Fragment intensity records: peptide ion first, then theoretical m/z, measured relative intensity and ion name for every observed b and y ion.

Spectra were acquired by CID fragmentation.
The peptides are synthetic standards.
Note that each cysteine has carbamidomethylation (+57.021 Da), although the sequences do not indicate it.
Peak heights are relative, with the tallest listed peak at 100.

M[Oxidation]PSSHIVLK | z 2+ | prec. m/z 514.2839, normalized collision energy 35
• 245.095|38 = b2
• 260.197|33 = y2
• 332.127|10 = b3
• 359.265|33 = y3
• 384.689|10 = b7(2+)
• 392.240|48 = y7(2+)
• 441.231|38 = b8(2+)
• 472.349|19 = y4
• 556.218|10 = b5
• 609.408|19 = y5
• 669.302|24 = b6
• 696.440|57 = y6
• 768.371|57 = b7
• 783.472|100 = y7
• 880.525|43 = y8
• 881.455|71 = b8

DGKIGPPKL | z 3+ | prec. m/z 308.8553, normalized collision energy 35
• 130.602|2 = y2(2+)
• 132.102|17 = y1
• 173.056|17 = b2
• 227.655|21 = y4(2+)
• 236.132|6 = b5(2+)
• 256.166|7 = y5(2+)
• 260.197|2 = y2
• 284.658|24 = b6(2+)
• 301.151|2 = b3
• 333.184|1 = b7(2+)
• 357.250|77 = y3
• 376.755|14 = y7(2+)
• 397.232|7 = b8(2+)
• 405.266|100 = y8(2+)
• 414.235|7 = b4
• 454.302|19 = y4
• 471.256|24 = b5
• 511.324|4 = y5

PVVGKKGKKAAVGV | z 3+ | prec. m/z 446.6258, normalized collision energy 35
• 175.108|4 = y2
• 197.128|13 = b2
• 274.176|1 = y3
• 296.197|4 = b3
• 305.208|4 = b6(2+)
• 353.218|2 = b4
• 365.235|3 = y8(2+)
• 397.766|8 = b8(2+)
• 416.250|4 = y5
• 429.282|18 = y9(2+)
• 481.313|3 = b5
• 493.329|3 = y10(2+)
• 497.332|3 = b10(2+)
• 521.840|22 = y11(2+)
• 532.851|5 = b11(2+)
• 544.345|3 = y6
• 571.374|100 = y12(2+)
• 582.385|25 = b12(2+)
• 609.408|1 = b6
• 610.896|28 = b13(2+)
• 620.909|43 = y13(2+)
• 672.440|1 = y7
• 729.462|7 = y8
• 857.557|1 = y9

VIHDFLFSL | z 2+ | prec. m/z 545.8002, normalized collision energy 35
• 219.134|49 = y2
• 350.219|3 = b3
• 366.202|23 = y3
• 436.737|9 = b7(2+)
• 439.724|2 = y7(2+)
• 465.246|5 = b4
• 479.286|3 = y4
• 480.253|73 = b8(2+)
• 496.266|3 = y8(2+)
• 612.314|4 = b5
• 626.355|2 = y5
• 725.398|33 = b6
• 741.382|2 = y6
• 872.466|100 = b7
• 959.499|35 = b8

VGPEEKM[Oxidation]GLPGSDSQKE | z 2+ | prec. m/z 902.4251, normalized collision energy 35
• 383.193|2 = b4
• 491.246|10 = y4
• 512.235|3 = b5
• 606.273|3 = y5
• 640.330|6 = b6
• 693.305|3 = y6
• 700.822|24 = b14(2+)
• 711.332|5 = y13(2+)
• 750.326|2 = y7
• 764.851|5 = b15(2+)
• 787.365|5 = b7
• 824.380|27 = y15(2+)
• 828.898|13 = b16(2+)
• 844.387|8 = b8
• 847.379|100 = y8
• 852.891|16 = y16(2+)
• 957.471|51 = b9
• 960.463|3 = y9
• 1017.485|13 = y10
• 1111.545|3 = b11
• 1164.520|6 = y11
• 1198.577|3 = b12
• 1292.615|5 = y12
• 1313.604|14 = b13
• 1421.658|5 = y13
• 1528.695|3 = b15

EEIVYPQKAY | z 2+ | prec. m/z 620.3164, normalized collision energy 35
• 182.081|4 = y1
• 253.118|5 = y2
• 259.092|6 = b2
• 372.177|10 = b3
• 381.213|5 = y3
• 434.732|1 = y7(2+)
• 471.245|12 = b4
• 491.274|2 = y8(2+)
• 494.261|1 = b8(2+)
• 509.272|1 = y4
• 529.779|24 = b9(2+)
• 606.325|100 = y5
• 634.308|14 = b5
• 769.388|54 = y6
• 859.420|4 = b7
• 868.456|19 = y7
• 981.540|7 = y8
• 987.515|9 = b8
• 1058.552|22 = b9

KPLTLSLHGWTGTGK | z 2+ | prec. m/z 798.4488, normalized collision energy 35
• 305.182|2 = y3
• 339.239|6 = b3
• 362.203|8 = y4
• 422.209|4 = y8(2+)
• 440.287|6 = b4
• 463.251|15 = y5
• 553.371|26 = b5
• 617.851|2 = b11(2+)
• 629.333|6 = y12(2+)
• 640.403|8 = b6
• 646.362|4 = b12(2+)
• 649.330|8 = y6
• 685.875|15 = y13(2+)
• 696.885|11 = b13(2+)
• 706.352|43 = y7
• 725.396|34 = b14(2+)
• 734.401|100 = y14(2+)
• 753.487|25 = b7
• 843.411|38 = y8
• 890.546|26 = b8
• 947.567|6 = b9
• 956.495|13 = y9
• 1043.527|36 = y10
• 1133.647|15 = b10
• 1156.611|13 = y11
• 1234.694|9 = b11
• 1257.659|30 = y12
• 1291.716|2 = b12
• 1370.743|13 = y13
• 1392.763|4 = b13
• 1449.785|2 = b14
• 1467.795|6 = y14

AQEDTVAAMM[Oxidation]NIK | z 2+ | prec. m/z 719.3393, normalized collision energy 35
• 260.197|1 = y2
• 329.146|4 = b3
• 374.240|6 = y3
• 444.173|8 = b4
• 521.275|26 = y4
• 545.220|9 = b5
• 555.270|1 = y10(2+)
• 619.791|5 = y11(2+)
• 644.289|32 = b6
• 652.316|46 = y5
• 683.821|5 = y12(2+)
• 723.353|12 = y6
• 786.363|19 = b8
• 794.390|100 = y7
• 893.458|24 = y8
• 917.403|11 = b9
• 994.506|13 = y9
• 1064.439|6 = b10
• 1109.533|13 = y10
• 1178.482|3 = b11
• 1238.576|25 = y11
• 1291.566|14 = b12